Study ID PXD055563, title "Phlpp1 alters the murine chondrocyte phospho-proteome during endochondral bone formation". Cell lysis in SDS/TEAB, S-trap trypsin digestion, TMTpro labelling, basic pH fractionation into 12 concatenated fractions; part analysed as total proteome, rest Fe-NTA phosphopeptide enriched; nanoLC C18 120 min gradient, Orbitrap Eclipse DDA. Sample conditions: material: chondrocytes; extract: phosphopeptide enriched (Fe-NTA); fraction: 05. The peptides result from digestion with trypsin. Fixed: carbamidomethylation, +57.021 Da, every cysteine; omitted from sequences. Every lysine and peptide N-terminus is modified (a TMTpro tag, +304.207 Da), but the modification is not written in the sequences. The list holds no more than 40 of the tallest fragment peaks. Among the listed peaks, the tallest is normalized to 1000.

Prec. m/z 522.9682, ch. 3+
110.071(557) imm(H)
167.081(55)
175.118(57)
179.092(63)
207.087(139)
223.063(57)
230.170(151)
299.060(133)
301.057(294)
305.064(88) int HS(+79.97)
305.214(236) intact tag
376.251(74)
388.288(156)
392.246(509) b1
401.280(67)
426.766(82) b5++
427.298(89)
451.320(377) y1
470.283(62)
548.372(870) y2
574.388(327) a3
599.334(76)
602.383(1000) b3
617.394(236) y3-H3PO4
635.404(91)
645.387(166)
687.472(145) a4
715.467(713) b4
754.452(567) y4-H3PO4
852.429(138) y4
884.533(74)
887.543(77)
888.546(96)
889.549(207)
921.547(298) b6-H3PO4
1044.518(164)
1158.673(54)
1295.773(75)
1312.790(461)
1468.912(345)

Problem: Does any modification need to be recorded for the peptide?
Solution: Modified: yes (phosphorylation on S6).

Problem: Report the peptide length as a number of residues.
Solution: 8 amino acid residues.

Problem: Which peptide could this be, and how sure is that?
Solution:
* SPIIHS(+79.97)PK, 99%

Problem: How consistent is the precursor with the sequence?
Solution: Referenced to the computed m/z of 522.9682, the error is 0.0 ppm.